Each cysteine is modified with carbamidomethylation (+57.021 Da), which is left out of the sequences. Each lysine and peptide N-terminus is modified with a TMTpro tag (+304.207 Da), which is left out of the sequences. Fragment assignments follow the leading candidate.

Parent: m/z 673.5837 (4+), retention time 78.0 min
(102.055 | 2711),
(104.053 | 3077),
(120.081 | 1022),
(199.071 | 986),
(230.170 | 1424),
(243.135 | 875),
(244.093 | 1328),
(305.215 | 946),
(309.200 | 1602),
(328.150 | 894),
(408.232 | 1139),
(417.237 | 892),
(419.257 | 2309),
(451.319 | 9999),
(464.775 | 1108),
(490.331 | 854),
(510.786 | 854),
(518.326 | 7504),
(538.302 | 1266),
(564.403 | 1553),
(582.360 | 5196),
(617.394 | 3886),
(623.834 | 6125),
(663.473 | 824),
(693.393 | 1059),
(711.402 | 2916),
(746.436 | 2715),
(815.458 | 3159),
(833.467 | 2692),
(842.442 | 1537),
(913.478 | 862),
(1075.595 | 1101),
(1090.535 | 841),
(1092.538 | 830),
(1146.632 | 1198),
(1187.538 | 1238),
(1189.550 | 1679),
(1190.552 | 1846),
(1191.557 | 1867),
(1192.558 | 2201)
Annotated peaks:
| m/z | ion |
|---|---|
| 451.319 | y1 +K |
| 582.360 | y2 +M |
| 711.402 | y3 +E |
| 842.442 | y4 +M |
| 913.478 | y5 +A |
| 419.257 | b1 +N |
| 518.326 | b2 +V |
| 617.394 | b3 +V |
| 746.436 | b4 +E |
| 833.467 | b5 +S |
| 1075.595 | b7 +LE |
| 1146.632 | b8 +A |
| 693.393 | y3-H2O |
| 815.458 | b5-H2O |
| 490.331 | a2 |
| 243.135 | internal-LE |
| 244.093 | internal-NE |
| 102.055 | immonium E |
| 104.053 | immonium M |
| 305.215 | cleaved tag |
Call: NVVESLEAMNEEEAMEMK
Match probability: 0.99
Runners-up: n/a
Formula: C100[13C]14H189N23[15N]4O40S3
Precursor error: -1.5 ppm
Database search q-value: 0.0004
Observed mass: 2690.306 Da
Order taken from the database: L6-E7, M9-E13

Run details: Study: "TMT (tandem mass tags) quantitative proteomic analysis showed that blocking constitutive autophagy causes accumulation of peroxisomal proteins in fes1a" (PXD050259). The sample was obtained from Arabidopsis thaliana. The sample: material: seedlings; medium: MS solid medium. Cleaved with trypsin. The peptide ions were fragmented by HCD; the mass spectrometer was Q Exactive HF.